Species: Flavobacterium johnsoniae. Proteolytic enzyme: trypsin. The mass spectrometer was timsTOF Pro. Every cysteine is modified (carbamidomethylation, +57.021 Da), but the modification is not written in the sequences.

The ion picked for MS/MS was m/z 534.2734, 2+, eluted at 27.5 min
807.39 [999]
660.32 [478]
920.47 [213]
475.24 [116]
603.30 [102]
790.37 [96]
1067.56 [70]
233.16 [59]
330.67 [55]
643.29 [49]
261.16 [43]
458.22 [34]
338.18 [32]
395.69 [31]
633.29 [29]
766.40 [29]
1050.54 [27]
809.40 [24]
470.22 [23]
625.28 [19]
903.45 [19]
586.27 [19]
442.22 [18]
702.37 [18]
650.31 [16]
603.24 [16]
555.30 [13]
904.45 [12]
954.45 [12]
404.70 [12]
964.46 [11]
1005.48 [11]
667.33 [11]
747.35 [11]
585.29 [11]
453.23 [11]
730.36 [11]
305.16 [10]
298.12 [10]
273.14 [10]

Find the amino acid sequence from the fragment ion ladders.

The precursor, m/z 534.2734 with charge state 2+, has neutral mass 1066.532 Da.

y series, read from the C-terminus, beginning at water plus a proton (19.018):
y2 338.18: +319.16 = maybe R + Y; order not shown
y3 475.24: +137.06 = H
y4 603.30: +128.06 = Q
y5 660.32: +57.02 = G
y6 807.39: +147.07 = F
y7 920.47: +113.08 = L/I
From the final y ion to the full peptide (MH+): 147.07 = F

Series: b; read from: N-terminus; start: a proton (1.007):
b2 261.16: +260.15 = maybe F + L/I; order not shown
b? 730.36: +469.20 = a gap, not read here
Remainder from the last b ion to MH+ minus water: 319.17 = maybe R + Y; order not shown

Combined: FLFGQH[gap 319.16]. These steps give only the mass of each gap. Leu and Ile weigh the same, so both are written L.

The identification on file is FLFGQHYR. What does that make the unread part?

319.16: YR, 319.164 by calculation
Its calculated mass is 1066.535 Da, and the precursor gives 1066.532.

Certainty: 99%
Labelled peaks: 807.39 is y6; 660.32 is y5; 920.47 is y7; 475.24 is y3; 603.30 is y4; 790.37 is y6-NH3; 233.16 is a2; 330.67 is y5++; 643.29 is y5-NH3; 261.16 is b2; 458.22 is y3-NH3; 338.18 is y2; 395.69 is y6-NH3++; 470.22 is internal FGQH; 903.45 is y7-NH3; 586.27 is y4-NH3; 702.37 is a6; 585.29 is y4-H2O; 730.36 is b6